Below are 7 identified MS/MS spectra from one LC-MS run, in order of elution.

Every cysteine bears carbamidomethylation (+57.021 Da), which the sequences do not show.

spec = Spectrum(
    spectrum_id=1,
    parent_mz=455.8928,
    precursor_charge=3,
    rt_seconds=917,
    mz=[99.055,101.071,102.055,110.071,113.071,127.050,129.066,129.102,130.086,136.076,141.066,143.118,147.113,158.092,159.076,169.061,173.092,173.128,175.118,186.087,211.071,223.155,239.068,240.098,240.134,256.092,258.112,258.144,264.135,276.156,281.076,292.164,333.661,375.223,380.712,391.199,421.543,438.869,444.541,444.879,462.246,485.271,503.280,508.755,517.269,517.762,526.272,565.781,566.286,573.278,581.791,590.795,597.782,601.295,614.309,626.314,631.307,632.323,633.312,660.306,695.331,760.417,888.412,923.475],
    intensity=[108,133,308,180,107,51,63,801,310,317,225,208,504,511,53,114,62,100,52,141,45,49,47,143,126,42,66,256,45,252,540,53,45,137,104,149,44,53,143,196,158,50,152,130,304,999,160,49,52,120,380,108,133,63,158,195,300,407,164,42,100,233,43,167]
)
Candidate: NAEQYKEQVEK, 0.99
Assigned peaks: y1 = 147.113, y2 = 276.156, y3 = 375.223, y4 = 503.280, y5 = 632.323, y6 = 760.417, y6(2+) = 380.712, y7 = 923.475, y7(2+) = 462.246, y8(2+) = 526.272, y9(2+) = 590.795, y10(2+) = 626.314, b2 = 186.087, y1-H2O = 129.102, y1-NH3 = 130.086, y2-H2O = 258.144, y4-H2O = 485.271, y5-H2O = 614.309, y8-H2O(2+) = 517.269, y8-NH3(2+) = 517.762, y9-H2O(2+) = 581.791, b2-NH3 = 169.061, a2 = 158.092, int(YK) = 292.164, immonium Q = 101.071, immonium E = 102.055, immonium Y = 136.076

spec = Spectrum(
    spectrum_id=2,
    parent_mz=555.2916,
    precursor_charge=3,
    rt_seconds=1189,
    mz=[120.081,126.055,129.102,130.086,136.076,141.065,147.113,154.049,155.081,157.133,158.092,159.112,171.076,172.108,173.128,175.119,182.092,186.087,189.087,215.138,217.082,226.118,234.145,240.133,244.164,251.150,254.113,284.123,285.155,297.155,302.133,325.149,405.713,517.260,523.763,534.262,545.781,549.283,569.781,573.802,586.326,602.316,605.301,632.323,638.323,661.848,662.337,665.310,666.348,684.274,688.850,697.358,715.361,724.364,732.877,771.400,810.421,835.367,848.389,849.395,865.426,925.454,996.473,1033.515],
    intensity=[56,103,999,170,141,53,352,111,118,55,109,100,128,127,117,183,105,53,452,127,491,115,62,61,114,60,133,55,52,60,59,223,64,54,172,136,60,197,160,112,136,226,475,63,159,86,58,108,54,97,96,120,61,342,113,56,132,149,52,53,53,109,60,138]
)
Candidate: QAAAIAAAADSHADRPK, 0.90
Assigned peaks: y1 = 147.113, y2 = 244.164, y5 = 586.326, y7 = 810.421, y7(2+) = 405.713, y8 = 925.454, y9 = 996.473, y10(2+) = 534.262, y11(2+) = 569.781, y12(2+) = 605.301, y13(2+) = 661.848, y14(2+) = 697.358, y15(2+) = 732.877, y1-H2O = 129.102, y1-NH3 = 130.086, y5-NH3(2+) = 285.155, y14-NH3(2+) = 688.850, y15-NH3(2+) = 724.364, b2-H2O = 182.092, b3-NH3 = 254.113, b4-NH3 = 325.149, a2 = 172.108, prec-H2O(3+) = 549.283

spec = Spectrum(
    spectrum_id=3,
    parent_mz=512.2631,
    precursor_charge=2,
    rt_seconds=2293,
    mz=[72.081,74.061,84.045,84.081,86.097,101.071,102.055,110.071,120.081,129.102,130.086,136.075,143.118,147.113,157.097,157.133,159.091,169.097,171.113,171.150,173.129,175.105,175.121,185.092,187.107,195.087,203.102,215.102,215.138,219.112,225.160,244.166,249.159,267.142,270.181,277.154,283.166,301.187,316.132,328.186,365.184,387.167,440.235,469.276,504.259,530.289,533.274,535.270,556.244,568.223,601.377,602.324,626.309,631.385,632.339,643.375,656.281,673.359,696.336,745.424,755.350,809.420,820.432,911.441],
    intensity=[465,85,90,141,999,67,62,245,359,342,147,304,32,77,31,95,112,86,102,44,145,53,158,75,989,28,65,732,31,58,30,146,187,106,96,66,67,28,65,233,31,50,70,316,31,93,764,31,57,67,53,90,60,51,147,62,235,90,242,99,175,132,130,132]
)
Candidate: DVLYPAM[Oxidation]AK, 0.99
Assigned peaks: y1 = 147.113, y3 = 365.184, y5 = 533.274, y5(2+) = 267.142, y6 = 696.336, y7 = 809.420, b2 = 215.102, b3 = 328.186, y1-H2O = 129.102, y1-NH3 = 130.086, y3-CH4SO = 301.187, y5-CH4SO = 469.276, y6-CH4SO = 632.339, y7-CH4SO = 745.424, a2 = 187.107, int(PA) = 169.097, int(LY-CO) = 249.159, int(LY) = 277.154, int(PAM[Oxidation]) = 316.132, int(PAM[Oxidation]A) = 387.167, immonium V = 72.081, immonium K-NH3 = 84.081, immonium L/I = 86.097, immonium Y = 136.075
Looks chimeric with: IGVVTCYGR (2+, m/z 512.77): b2 = 171.113, b3 = 270.181, y5 = 656.281, y6 = 755.350, y8 = 911.441

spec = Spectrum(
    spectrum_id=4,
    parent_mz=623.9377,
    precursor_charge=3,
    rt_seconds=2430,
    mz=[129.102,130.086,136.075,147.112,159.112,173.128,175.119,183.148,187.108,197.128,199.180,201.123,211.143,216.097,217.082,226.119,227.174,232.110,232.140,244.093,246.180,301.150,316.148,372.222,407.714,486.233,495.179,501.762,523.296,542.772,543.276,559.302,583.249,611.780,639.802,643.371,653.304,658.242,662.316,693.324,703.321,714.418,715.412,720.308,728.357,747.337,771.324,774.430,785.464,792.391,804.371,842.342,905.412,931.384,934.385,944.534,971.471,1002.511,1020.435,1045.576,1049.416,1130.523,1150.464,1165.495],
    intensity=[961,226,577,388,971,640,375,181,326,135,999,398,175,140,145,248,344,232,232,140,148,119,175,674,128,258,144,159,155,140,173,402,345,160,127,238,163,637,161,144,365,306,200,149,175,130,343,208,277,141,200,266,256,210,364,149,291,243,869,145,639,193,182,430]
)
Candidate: SVNMCIPHHWTCDGR, 0.99
Assigned peaks: y1 = 175.119, y2 = 232.140, y7 = 931.384, y9 = 1165.495, y9(2+) = 583.249, y13(2+) = 842.342, b2 = 187.108, b3 = 301.150, a2 = 159.112

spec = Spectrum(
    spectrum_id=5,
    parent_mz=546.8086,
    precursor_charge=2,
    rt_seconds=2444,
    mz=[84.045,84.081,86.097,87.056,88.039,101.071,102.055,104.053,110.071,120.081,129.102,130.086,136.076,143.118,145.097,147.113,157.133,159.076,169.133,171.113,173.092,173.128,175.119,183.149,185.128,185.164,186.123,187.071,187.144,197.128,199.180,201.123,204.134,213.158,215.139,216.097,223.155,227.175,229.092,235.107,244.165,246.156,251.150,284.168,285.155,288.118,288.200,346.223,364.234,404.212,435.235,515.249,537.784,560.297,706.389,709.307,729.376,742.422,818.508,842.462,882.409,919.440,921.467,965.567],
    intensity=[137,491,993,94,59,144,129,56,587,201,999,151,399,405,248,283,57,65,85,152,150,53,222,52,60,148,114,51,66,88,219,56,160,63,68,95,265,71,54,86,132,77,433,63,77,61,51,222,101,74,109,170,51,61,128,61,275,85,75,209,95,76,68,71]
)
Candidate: HLLPIDAEGK, 0.99
Assigned peaks: y1 = 147.113, y2 = 204.134, y4 = 404.212, y7 = 729.376, y8 = 842.462, b2 = 251.150, b3 = 364.234, y1-H2O = 129.102, y1-NH3 = 130.086, y2-H2O = 186.123, b3-H2O = 346.223, b7-H2O = 742.422, a2 = 223.155, immonium E-H2O = 84.045, immonium K-NH3 = 84.081, immonium L/I = 86.097, immonium D = 88.039, immonium E = 102.055, immonium H = 110.071

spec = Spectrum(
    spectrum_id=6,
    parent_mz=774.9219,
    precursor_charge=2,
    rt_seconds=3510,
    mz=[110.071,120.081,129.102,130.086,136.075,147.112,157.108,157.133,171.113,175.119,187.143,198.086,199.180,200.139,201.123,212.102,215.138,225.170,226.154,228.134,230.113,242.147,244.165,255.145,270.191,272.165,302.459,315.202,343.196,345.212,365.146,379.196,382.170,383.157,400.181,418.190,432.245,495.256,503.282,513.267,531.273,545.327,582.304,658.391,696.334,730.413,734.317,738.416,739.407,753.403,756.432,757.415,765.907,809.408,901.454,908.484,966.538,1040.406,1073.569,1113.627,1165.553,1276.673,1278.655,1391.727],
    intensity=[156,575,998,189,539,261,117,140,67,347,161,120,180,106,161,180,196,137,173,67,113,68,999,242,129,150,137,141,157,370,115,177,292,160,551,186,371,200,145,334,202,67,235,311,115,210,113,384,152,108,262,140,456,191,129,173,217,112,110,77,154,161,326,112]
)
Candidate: LGLNDKVLFESTGR, 0.90
Assigned peaks: y1 = 175.119, y6 = 696.334, y7 = 809.408, y8 = 908.484, b2 = 171.113, b5 = 513.267, y1-H2O = 157.108, b5-H2O = 495.256, immonium F = 120.081

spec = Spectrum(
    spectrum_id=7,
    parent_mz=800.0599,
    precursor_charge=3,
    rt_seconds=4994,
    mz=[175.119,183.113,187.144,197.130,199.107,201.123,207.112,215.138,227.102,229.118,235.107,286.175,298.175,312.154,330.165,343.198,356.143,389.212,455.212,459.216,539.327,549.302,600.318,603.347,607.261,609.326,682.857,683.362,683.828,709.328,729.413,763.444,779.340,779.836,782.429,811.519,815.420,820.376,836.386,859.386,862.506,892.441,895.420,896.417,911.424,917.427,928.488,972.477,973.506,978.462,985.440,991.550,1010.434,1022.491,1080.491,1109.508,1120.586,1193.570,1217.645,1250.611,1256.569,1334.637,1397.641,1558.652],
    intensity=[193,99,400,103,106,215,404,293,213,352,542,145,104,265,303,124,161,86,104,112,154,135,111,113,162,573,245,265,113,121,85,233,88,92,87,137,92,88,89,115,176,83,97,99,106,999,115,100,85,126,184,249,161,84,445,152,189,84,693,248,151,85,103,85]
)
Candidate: LDTITALLCM[Oxidation]GLYPNVCYHK, 0.99
Assigned peaks: y4 = 607.261, y6 = 820.376, y7 = 917.427, y7(2+) = 459.216, y8 = 1080.491, y9 = 1193.570, y10 = 1250.611, y11 = 1397.641, y12(2+) = 779.340, y16(2+) = 978.462, b2 = 229.118, b3 = 330.165, b3-H2O = 312.154, a2 = 201.123, int(ITA) = 286.175, y12(2+) M+1 = 779.836

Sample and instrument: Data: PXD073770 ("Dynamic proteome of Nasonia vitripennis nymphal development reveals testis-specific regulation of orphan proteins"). Taxonomy: Nasonia vitripennis. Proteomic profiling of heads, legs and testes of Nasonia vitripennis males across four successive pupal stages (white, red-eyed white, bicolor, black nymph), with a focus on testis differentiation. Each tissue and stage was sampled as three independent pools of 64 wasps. The peptides result from digestion with trypsin. Instrument of acquisition: Q Exactive HF.